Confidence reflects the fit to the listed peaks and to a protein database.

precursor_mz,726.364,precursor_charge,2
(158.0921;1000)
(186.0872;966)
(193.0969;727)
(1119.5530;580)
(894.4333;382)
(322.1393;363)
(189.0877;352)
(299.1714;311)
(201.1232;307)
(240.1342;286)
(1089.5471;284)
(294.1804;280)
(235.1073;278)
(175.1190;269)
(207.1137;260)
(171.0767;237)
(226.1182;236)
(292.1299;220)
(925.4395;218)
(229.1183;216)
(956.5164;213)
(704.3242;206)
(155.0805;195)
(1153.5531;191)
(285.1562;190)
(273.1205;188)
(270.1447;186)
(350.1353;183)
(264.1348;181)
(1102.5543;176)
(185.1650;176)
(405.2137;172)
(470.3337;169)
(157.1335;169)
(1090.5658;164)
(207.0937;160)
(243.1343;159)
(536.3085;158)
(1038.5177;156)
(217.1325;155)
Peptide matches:
#1 NALDLNM[Oxidation]QLEFK (confidence 99%)
Mods: oxidation on M7
Chemical formula: C63H102N16O21S
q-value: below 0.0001
From protein: Aconitate hydratase (acnA2, Q1LKF7)
Position in protein: 141-152
Neutral mass: 1450.713 Da
Annotated peaks:
(158.0921;1000) <a2>
(186.0872;966) <b2>
(193.0969;727) <none>
(1119.5530;580) <none>
(894.4333;382) <none>
(322.1393;363) <none>
(189.0877;352) <none>
(299.1714;311) <b3>
(201.1232;307) <none>
(240.1342;286) <none>
(1089.5471;284) <none>
(294.1804;280) <y2>
(235.1073;278) <none>
(175.1190;269) <none>
(207.1137;260) <none>
(171.0767;237) <none>
(226.1182;236) <none>
(292.1299;220) <none>
(925.4395;218) <y7>
(229.1183;216) <none>
(956.5164;213) <none>
(704.3242;206) <none>
(155.0805;195) <none>
(1153.5531;191) <y9>
(285.1562;190) <none>
(273.1205;188) <none>
(270.1447;186) <none>
(350.1353;183) <none>
(264.1348;181) <none>
(1102.5543;176) <none>
(185.1650;176) <none>
(405.2137;172) <y3-H2O>
(470.3337;169) <none>
(157.1335;169) <none>
(1090.5658;164) <none>
(207.0937;160) <none>
(243.1343;159) <none>
(536.3085;158) <y4>
(1038.5177;156) <y8>
(217.1325;155) <none>

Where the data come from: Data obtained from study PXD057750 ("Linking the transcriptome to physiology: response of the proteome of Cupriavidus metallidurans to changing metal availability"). Sample species: Cupriavidus metallidurans CH34. The sample: medium: Tris-buffered mineral salt medium with sodium gluconate. Digestion of the proteins employed trypsin. Acquisition: HCD on Orbitrap Exploris 480.